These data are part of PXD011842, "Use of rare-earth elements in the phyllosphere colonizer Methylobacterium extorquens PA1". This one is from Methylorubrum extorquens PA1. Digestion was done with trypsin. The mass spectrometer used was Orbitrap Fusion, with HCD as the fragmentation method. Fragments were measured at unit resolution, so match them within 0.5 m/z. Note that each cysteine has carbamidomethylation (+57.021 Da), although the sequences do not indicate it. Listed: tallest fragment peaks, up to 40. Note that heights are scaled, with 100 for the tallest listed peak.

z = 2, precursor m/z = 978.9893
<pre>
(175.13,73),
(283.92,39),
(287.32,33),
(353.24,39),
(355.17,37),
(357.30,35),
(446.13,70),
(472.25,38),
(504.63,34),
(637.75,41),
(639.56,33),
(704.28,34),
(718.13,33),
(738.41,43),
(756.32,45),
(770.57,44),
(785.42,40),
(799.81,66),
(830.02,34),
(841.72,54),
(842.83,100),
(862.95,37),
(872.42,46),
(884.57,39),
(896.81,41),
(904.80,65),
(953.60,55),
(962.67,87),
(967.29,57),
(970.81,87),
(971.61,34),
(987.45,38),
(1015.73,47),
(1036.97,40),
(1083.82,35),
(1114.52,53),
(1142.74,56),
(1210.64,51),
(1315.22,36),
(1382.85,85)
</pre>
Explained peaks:
175.13: y1 or a2
446.13: b4
472.25: y4
639.56: y6-H2O
770.57: y7
841.72: y8
987.45: b9
1083.82: y10
1382.85: y13
Plausible peptides: {"MAQDEPDSLEALNAIIAR": "probable, 90%"}
Mods: none | Molecular formula: C82H137N23O30S | Precursor mass error: +0.9 ppm | Intensity explained: 24% | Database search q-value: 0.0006 | Order taken from the database: M1-D4, P6-S8, L12-A14, I15-R18